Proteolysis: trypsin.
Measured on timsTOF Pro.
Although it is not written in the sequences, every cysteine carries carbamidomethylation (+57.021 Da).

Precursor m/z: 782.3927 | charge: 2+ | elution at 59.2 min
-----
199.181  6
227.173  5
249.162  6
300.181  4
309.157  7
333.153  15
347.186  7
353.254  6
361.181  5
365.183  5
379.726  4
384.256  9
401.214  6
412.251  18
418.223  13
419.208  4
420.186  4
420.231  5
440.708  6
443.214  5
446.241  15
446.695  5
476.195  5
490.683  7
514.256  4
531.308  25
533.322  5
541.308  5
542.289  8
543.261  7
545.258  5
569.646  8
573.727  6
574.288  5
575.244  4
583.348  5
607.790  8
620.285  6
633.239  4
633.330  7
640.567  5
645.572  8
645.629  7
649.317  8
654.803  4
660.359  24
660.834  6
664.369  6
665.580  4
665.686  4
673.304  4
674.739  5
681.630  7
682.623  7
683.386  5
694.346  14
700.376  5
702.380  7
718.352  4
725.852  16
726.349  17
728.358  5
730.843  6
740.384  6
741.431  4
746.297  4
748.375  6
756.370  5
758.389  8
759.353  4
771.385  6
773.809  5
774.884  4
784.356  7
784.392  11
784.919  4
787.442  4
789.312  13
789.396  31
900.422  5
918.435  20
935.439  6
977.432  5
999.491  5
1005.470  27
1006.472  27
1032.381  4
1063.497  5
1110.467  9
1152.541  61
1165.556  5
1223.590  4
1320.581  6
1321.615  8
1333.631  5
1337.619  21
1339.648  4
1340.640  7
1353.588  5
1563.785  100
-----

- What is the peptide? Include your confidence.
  {"LLGQFSEEELAAEK": 0.99}

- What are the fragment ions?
  a2 199.18
b2 227.17
int(GQF) 333.15
y3 347.19
a4 384.26
b4 412.25
y4 418.22
int(GQFS) 420.19
int(EELA) 443.21
int(LGQF) 446.24
y5 531.31
b5-H2O 541.31
b5-NH3 542.29
y6 660.36
y13^2 725.85
y13^2 13C 726.35
y7-H2O 771.39
y7 789.40
y8-H2O 900.42
y8 918.44
y9 1005.47
y9 13C 1006.47
y10 1152.54
y12-NH3 1320.58
y12 1337.62
p 1563.79

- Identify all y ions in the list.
  y3, y4, y5, y6, y7, y8, y9, y10, y12 and y13.

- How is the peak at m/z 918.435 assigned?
  m/z 918.435 is assigned as y8, that is, the last 8 residues (EEELAAEK), charge 1+.